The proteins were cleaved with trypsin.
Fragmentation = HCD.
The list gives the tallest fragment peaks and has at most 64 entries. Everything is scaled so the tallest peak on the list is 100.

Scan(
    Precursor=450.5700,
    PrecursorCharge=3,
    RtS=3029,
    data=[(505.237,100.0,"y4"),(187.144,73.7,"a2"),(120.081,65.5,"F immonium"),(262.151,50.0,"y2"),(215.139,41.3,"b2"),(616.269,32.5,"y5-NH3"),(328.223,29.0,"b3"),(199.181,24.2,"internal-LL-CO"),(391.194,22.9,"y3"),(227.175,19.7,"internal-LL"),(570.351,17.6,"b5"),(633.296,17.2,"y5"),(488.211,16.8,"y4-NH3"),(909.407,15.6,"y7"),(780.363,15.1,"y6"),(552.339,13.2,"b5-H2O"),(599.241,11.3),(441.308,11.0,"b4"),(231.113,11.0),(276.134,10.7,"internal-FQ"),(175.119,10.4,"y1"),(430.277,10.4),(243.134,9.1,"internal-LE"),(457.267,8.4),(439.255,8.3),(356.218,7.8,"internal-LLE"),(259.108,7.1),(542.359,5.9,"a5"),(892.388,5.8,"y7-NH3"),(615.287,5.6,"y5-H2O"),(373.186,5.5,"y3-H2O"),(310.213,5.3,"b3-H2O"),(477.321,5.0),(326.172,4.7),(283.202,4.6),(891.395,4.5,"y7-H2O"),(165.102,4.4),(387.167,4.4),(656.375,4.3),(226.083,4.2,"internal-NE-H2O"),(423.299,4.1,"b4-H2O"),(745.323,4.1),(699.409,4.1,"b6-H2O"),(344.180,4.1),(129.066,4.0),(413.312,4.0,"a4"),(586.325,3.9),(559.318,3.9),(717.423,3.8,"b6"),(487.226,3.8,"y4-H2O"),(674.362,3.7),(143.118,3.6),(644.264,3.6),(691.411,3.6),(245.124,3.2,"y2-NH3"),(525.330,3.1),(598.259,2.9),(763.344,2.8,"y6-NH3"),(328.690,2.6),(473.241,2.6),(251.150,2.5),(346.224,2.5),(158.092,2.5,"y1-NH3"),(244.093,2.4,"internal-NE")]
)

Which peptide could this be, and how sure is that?
TLLLEFQNESR
Assignment confidence: 90%
Runners-up: none found
Probable co-eluting peptide: HLLLVDPEGVVR, charge 3, m/z 449.60; its peaks: b2 = 251.150, y4 = 430.277, b4 = 477.321, y5 = 559.318, y6 = 656.375, b6 = 691.411